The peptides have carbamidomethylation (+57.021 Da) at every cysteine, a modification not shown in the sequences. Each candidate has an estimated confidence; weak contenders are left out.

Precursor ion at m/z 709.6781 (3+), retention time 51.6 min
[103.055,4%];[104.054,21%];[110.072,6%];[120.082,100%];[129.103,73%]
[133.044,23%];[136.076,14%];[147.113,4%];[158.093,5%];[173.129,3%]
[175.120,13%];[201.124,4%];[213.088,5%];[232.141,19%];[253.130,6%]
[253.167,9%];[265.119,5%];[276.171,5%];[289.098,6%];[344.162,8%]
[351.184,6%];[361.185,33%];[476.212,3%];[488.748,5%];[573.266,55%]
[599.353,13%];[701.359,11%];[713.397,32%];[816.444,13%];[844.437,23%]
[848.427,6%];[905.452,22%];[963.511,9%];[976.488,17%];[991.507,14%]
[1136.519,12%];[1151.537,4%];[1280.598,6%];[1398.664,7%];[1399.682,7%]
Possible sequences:
- IRITDNMFCAGFKPDEGR, near certain
Mods: only the fixed ones
Monoisotopic mass: 2126.0037 Da
Precursor mass error: +4.1 ppm
Backbone bonds with an ion: 13 of 17
Protein match: Prothrombin (F2, F7BFJ1)
Protein's organism: Equus caballus
Order taken from the database: I1-D5
Ion assignments:
[103.055,4%] ?;[104.054,21%] imm(M);[110.072,6%] ?;[120.082,100%] imm(F);[129.103,73%] ?
[133.044,23%] imm(C(cam));[136.076,14%] ?;[147.113,4%] ?;[158.093,5%] y1-NH3;[173.129,3%] ?
[175.120,13%] y1;[201.124,4%] ?;[213.088,5%] int. PD;[232.141,19%] y2;[253.130,6%] ?
[253.167,9%] b2-NH3;[265.119,5%] ?;[276.171,5%] int. FK;[289.098,6%] int. CAG;[344.162,8%] y3-NH3
[351.184,6%] y6^2+;[361.185,33%] y3;[476.212,3%] y4;[488.748,5%] y9^2+;[573.266,55%] y5
[599.353,13%] b5;[701.359,11%] y6;[713.397,32%] b6;[816.444,13%] a7;[844.437,23%] b7
[848.427,6%] y7;[905.452,22%] y8;[963.511,9%] a8;[976.488,17%] y9;[991.507,14%] b8
[1136.519,12%] y10;[1151.537,4%] b9;[1280.598,6%] ?;[1398.664,7%] ?;[1399.682,7%] ?

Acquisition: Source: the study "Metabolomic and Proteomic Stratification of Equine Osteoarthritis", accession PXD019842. In terms of species, the sample is from Equus caballus. The sample: material: synovial fluid; extract: ProteoMiner depleted. Proteins were proteolysed with trypsin. Run on Q Exactive.